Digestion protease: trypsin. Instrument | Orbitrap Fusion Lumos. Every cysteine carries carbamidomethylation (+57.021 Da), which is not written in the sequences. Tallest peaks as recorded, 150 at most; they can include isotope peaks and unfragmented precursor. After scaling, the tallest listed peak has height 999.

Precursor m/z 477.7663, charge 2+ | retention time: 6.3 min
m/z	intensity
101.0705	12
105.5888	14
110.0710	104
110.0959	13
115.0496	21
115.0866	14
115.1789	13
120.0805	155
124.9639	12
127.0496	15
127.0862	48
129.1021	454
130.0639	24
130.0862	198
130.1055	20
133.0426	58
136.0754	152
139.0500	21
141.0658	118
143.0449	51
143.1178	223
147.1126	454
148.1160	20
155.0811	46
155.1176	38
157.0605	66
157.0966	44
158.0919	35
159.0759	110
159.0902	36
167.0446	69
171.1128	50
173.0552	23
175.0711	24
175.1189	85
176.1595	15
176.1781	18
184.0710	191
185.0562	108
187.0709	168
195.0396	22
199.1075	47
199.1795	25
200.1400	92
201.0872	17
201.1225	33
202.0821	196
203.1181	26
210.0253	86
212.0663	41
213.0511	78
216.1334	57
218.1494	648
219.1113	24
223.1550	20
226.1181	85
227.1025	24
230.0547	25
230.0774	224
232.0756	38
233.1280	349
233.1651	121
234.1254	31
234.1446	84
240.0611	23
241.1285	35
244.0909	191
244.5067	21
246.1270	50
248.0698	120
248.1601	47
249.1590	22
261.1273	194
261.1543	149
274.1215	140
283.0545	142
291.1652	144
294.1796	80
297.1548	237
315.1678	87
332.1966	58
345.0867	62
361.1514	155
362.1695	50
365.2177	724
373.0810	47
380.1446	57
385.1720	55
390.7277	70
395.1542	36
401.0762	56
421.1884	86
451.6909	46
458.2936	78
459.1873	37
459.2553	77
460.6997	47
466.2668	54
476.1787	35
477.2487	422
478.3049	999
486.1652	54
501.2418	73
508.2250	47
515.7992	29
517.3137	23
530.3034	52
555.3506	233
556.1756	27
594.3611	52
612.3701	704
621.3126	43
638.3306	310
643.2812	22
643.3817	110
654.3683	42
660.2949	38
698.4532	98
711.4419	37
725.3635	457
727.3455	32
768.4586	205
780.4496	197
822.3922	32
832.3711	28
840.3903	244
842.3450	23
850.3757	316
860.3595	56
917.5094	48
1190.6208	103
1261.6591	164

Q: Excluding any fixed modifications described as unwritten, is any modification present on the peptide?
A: None to report.

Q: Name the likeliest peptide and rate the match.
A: ADGVGPPLTK
Chance of being right: 0.99

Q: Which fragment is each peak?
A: 129.1021: y1-H2O; 130.0862: y1-NH3; 130.1055: y1-H2O iso1; 147.1126: y1; 148.1160: y1 iso1; 159.0759: a2; 187.0709: b2; 244.0909: b3; 248.1601: y2; 458.2936: y4; 555.3506: y5; 594.3611: y6-H2O; 612.3701: y6; 711.4419: y7; 768.4586: y8

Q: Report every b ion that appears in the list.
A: b2 and b3.

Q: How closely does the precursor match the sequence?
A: The expected m/z is 477.7664, making the error -0.2 ppm.